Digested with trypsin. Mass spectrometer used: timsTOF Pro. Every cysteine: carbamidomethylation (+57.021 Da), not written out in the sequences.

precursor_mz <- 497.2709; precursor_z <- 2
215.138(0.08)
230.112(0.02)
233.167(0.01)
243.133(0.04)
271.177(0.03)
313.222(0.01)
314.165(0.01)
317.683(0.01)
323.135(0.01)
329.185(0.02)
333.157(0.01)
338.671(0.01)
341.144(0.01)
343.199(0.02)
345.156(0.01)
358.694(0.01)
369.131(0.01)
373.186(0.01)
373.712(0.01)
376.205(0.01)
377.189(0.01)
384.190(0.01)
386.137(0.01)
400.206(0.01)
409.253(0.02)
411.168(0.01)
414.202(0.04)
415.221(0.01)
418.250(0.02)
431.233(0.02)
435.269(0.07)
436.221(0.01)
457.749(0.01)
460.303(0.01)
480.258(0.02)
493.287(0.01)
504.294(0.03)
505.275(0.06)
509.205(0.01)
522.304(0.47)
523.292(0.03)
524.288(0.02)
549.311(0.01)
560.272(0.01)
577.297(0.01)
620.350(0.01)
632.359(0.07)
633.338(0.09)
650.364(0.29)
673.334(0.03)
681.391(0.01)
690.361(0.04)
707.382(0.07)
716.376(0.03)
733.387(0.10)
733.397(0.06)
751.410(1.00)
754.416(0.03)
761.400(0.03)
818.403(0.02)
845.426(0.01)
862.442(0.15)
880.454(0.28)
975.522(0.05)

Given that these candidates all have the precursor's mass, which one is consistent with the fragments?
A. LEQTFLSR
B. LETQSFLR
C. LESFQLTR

B: LETQSFLR. Compare the matched b and y ions: 5 for A, 7 for B and 4 for C.

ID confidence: very strong, 99%
Peak labels: 751.41 [y6], 522.30 [y4], 650.36 [y5], 880.45 [y7], 862.44 [y7-H2O], 633.34 [y5-NH3], 215.14 [a2], 435.27 [y3], 632.36 [y5-H2O], 733.40 [y6-H2O], 505.28 [y4-NH3], 243.13 [b2], 271.18 [y2-NH3], 504.29 [y4-H2O], 418.25 [y3-NH3], 230.11 [TQ internal], 376.21 [y6^2]